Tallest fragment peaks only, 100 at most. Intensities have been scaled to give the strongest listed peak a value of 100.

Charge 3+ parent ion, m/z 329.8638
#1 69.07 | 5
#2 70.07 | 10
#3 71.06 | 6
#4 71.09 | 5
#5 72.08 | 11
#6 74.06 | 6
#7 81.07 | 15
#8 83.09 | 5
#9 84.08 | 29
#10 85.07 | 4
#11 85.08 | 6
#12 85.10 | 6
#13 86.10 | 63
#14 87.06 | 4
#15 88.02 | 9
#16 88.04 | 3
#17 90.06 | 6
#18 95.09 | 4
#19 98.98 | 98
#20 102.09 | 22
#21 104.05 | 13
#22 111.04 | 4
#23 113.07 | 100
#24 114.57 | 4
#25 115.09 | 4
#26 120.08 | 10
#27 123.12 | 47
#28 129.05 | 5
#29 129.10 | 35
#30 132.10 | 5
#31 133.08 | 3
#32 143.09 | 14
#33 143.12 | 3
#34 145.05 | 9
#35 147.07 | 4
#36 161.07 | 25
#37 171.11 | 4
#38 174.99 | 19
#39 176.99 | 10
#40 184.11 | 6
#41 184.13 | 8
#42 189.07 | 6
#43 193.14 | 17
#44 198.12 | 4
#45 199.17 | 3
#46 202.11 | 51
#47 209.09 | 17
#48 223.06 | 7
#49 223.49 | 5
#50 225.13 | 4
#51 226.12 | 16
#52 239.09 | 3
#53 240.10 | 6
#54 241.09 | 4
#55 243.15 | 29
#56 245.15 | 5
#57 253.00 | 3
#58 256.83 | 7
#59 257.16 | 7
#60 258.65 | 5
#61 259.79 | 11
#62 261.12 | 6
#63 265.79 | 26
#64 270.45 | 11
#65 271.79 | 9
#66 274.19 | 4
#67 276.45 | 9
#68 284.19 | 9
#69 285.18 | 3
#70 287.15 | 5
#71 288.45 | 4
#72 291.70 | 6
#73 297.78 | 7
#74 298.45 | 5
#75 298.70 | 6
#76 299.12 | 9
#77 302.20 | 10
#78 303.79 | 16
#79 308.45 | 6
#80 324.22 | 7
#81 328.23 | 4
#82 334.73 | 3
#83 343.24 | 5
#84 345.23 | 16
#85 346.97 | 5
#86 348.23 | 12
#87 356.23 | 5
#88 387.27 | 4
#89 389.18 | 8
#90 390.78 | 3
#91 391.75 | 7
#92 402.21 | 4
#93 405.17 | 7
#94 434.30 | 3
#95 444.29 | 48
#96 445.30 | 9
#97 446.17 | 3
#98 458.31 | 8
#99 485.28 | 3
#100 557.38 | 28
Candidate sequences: {"GMNKIGLRV": "99%"}
Mods: none | Intensity explained: 22% | Bonds covered: 6 of 8 | Protein: Zinc finger FYVE domain-containing protein 16 (ZFYVE16, Q7Z3T8) | Protein positions: 1473-1481 | Taxon: Homo sapiens | Measured neutral mass: 986.570 Da | Residues the ladder does not order: G1-M2, R8-V9
Fragment assignments: Imm-L/I 86.10, y4 444.29, Imm-K-NH3 84.08, y5 557.38, a2 161.07, Imm-M 104.05, Imm-V 72.08, y4 isotope 445.30, y2-NH3 257.16, y7-NH3++ 391.75, b2 189.07, y6++ 343.24, Imm-N 87.06, y3 387.27, y2 274.19, y6-NH3++ 334.73

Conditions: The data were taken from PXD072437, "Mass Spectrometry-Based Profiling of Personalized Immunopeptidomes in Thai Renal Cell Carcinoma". The analysed material came from Homo sapiens. Recorded for this sample: material: kidney tumour tissue; clinical group: renal cell carcinoma; extract: HLA class I immunopeptides (W6/32 immunoprecipitation); fraction: 3. The peptides under study were measured in the absence of a protease digestion step. Spectrometer: Q Exactive HF.